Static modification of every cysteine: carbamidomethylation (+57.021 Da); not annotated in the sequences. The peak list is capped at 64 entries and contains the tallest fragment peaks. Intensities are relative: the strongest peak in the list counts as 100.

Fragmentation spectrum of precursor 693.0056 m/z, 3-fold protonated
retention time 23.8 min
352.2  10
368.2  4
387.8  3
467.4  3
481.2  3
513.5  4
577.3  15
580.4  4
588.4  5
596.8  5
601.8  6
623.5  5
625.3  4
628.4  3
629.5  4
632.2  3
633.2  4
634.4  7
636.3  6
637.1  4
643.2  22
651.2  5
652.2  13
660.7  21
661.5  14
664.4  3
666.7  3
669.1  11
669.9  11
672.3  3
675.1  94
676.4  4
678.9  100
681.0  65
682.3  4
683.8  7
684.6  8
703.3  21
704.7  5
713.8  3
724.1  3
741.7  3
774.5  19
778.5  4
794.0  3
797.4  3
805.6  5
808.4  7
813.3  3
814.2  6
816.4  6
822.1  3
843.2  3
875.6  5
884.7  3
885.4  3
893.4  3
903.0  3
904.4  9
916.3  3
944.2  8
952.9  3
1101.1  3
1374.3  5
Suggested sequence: ATTTFEYATDTTAPTATVSK [90%]
Error: +2.4 ppm; Matched intensity: 36%; Bond coverage: 7 of 19; Protein's organism: Acetobacterium wieringae; Measured neutral mass: 2075.995 Da
Fragment matches:
352.2  10 "y7^2"
368.2  4 "?"
387.8  3 "?"
467.4  3 "?"
481.2  3 "?"
513.5  4 "?"
577.3  15 "?"
580.4  4 "?"
588.4  5 "?"
596.8  5 "y12^2"
601.8  6 "b11^2"
623.5  5 "?"
625.3  4 "?"
628.4  3 "?"
629.5  4 "?"
632.2  3 "y13^2"
633.2  4 "b6-H2O"
634.4  7 "?"
636.3  6 "?"
637.1  4 "?"
643.2  22 "b12-H2O^2"
651.2  5 "b6"
652.2  13 "b12^2"
660.7  21 "?"
661.5  14 "?"
664.4  3 "?"
666.7  3 "?"
669.1  11 "?"
669.9  11 "?"
672.3  3 "?"
675.1  94 "?"
676.4  4 "?"
678.9  100 "b13-H2O^2"
681.0  65 "?"
682.3  4 "?"
683.8  7 "?"
684.6  8 "?"
703.3  21 "y7"
704.7  5 "?"
713.8  3 "y14^2"
724.1  3 "?"
741.7  3 "?"
774.5  19 "y8"
778.5  4 "?"
794.0  3 "?"
797.4  3 "?"
805.6  5 "?"
808.4  7 "?"
813.3  3 "?"
814.2  6 "b7"
816.4  6 "?"
822.1  3 "?"
843.2  3 "?"
875.6  5 "y9"
884.7  3 "?"
885.4  3 "b8"
893.4  3 "?"
903.0  3 "?"
904.4  9 "?"
916.3  3 "?"
944.2  8 "?"
952.9  3 "y18^2"
1101.1  3 "?"
1374.3  5 "?"

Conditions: The study's record names Acetobacterium wieringae and Anaerotignum neopropionicum DSM 3847. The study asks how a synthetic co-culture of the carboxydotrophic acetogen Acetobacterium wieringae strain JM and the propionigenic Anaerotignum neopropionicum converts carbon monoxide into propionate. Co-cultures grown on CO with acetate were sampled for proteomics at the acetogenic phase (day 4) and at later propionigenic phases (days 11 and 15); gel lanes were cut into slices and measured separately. Conditions of this sample: strain: Acetobacterium wieringae strain JM + Anaerotignum neopropionicum DSM 3847; material: cell pellet; treatment: carbon monoxide with 20 mM acetate; medium: basal medium with 1 mM formate, 0.1 g/L yeast extract, 20 mM acetate, CO/N2/CO2 (50:30:20) headspace; time: day 4; extract: SDS lysate, in-gel trypsin digest; fraction: gel slice 1. Protease used: trypsin. The instrument was LTQ Orbitrap, and the fragmentation method was CID. MS2 resolution: low (0.5 m/z tolerance).